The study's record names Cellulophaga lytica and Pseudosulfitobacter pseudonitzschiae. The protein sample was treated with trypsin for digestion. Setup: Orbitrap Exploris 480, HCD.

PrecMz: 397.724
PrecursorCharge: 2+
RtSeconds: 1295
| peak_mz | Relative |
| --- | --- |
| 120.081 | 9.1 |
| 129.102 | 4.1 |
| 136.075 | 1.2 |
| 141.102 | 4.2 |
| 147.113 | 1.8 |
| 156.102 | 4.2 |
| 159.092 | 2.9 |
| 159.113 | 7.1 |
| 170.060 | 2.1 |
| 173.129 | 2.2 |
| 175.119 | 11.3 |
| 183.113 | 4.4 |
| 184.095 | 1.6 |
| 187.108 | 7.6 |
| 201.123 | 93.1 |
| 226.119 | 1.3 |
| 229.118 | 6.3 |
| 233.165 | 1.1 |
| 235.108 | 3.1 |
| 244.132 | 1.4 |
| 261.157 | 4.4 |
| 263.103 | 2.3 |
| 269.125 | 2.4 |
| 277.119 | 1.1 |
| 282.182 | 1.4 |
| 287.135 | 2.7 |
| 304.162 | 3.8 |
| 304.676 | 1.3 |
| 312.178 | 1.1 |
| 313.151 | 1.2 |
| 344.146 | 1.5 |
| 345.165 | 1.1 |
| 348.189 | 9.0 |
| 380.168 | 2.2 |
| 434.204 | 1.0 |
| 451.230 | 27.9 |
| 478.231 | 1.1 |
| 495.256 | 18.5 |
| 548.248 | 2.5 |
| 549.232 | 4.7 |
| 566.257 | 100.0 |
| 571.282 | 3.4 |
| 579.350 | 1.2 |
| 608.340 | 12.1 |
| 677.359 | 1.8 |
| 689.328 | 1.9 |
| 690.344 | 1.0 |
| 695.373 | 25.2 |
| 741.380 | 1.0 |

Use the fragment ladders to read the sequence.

Neutral mass 793.433 Da (precursor m/z 397.724, 2+).

y ions read from the C-terminal end; the starting point is water plus a proton (19.018):
y1 147.113: +128.095 = K
y2 261.157: +114.044 = N
y3 348.189: +87.032 = S
y4 495.256: +147.067 = F
y5 608.340: +113.084 = L/I
y6 695.373: +87.033 = S
MH+ exceeds the last y ion by 99.07, corresponding to V

The peptide in the match is VSIFSNK, at 793.433 Da by calculation. These steps cannot tell L from I.

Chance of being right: 99%
Identified fragments: 120.081 [imm F], 129.102 [y1-18], 147.113 [y1], 159.113 [a2], 187.108 [b2], 244.132 [y2-17], 261.157 [y2], 282.182 [b3-18], 304.676 [y5^2], 348.189 [y3], 478.231 [y4-17], 495.256 [y4], 608.340 [y5], 677.359 [y6-18], 695.373 [y6]